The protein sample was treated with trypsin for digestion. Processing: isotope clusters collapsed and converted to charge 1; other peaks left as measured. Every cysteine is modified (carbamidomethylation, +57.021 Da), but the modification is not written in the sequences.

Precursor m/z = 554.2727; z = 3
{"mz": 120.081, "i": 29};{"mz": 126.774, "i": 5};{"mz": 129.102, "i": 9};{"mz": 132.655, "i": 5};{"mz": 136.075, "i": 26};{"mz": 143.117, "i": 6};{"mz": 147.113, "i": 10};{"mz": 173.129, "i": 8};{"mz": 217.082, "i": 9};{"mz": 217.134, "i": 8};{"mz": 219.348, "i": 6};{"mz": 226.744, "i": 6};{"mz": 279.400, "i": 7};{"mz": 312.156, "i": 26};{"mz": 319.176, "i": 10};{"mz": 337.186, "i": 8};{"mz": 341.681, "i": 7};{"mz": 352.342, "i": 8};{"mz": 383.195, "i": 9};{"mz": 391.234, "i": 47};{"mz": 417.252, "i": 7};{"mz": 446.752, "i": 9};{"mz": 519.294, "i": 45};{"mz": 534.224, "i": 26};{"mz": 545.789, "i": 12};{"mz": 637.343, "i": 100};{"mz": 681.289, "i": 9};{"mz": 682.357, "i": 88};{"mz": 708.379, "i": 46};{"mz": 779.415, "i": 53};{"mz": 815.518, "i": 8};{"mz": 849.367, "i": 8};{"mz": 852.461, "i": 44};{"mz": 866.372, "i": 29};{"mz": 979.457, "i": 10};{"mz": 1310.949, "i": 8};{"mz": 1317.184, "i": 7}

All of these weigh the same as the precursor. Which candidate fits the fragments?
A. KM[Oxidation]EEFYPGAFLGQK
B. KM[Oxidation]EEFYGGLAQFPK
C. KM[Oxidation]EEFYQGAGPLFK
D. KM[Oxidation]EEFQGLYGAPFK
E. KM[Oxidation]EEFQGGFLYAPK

D: KM[Oxidation]EEFQGLYGAPFK. Series b and y, matched ions: 3 for A, 5 for B, 3 for C, 10 for D and 5 for E.

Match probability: 99%
Annotation:
y1: 147.113
y3: 391.234
y5: 519.294
y6: 682.357
y6^2: 341.681
y8: 852.461
b4: 534.224
b5: 681.289
b7: 866.372
b8: 979.457
y1-H2O: 129.102
imm(F): 120.081
imm(Y): 136.075